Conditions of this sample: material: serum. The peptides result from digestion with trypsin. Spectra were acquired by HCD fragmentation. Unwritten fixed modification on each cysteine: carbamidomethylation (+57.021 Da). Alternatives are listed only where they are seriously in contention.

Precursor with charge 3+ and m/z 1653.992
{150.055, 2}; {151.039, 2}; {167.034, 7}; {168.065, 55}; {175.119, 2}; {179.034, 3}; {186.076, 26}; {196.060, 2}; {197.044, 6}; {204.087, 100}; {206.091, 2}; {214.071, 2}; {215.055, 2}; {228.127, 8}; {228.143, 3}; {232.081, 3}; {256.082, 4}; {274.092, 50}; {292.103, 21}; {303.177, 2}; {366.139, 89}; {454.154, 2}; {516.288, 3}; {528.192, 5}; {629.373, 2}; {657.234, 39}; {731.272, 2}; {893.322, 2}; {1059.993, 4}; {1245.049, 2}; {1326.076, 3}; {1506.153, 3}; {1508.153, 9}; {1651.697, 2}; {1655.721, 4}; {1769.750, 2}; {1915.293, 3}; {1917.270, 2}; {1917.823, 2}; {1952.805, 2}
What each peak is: no assignments
Suggested sequence: no peptide assigned
Precursor neutral mass: 4958.954 Da